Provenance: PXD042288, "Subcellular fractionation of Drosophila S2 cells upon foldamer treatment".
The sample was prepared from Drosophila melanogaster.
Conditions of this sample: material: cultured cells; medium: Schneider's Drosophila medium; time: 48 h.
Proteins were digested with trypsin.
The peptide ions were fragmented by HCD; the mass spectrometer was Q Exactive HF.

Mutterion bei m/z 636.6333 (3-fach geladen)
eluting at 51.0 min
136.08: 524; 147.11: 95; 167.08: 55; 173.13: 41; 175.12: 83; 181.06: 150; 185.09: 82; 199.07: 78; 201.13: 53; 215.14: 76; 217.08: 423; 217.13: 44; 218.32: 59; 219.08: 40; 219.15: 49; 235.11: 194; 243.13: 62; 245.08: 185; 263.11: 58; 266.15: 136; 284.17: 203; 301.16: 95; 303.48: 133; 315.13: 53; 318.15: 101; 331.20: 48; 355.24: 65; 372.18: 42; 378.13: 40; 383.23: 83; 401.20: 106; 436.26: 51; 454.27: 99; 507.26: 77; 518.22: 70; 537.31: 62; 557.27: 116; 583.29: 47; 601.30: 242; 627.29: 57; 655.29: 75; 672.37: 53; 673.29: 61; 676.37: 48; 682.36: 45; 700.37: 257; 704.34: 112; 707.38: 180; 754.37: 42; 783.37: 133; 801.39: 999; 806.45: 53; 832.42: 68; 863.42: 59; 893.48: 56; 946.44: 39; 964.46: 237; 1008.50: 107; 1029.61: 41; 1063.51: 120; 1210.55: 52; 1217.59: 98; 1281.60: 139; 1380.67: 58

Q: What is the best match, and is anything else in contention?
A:
1. DEPSVVAM[+15.9949]VYPFTGDHK, confident

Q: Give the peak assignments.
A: y7 at 801.39, immonium Y at 136.08, a2 at 217.08, internal-PSVVAM[+15.9949] at 601.30, y8 at 964.46, y2 at 284.17, b2 at 245.08, y11 at 1281.60, y9 at 1063.51, y5 at 557.27, y6 at 704.34, y7^2 at 401.20, internal-VAM[+15.9949] at 318.15, internal-PSVVA at 454.27, y11-CH4SO at 1217.59, y1 at 147.11, internal-PSVV at 383.23, internal-PS at 185.09, internal-VYPF at 507.26, internal-PFTGDH at 655.29, internal-PFTGD at 518.22, y15^2 at 832.42, y12 at 1380.67, internal-PS-H2O at 167.08, y10 at 1210.55, internal-AM[+15.9949] at 219.08, y8-H2O at 946.44

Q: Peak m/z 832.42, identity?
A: What appears at m/z 832.42 is y15^2, namely the last 15 residues (PSVVAMVYPFTGDHK), charge 2+.

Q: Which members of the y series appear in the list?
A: y1, y2, y5, y6, y7, y8, y9, y10, y11, y12 and y15.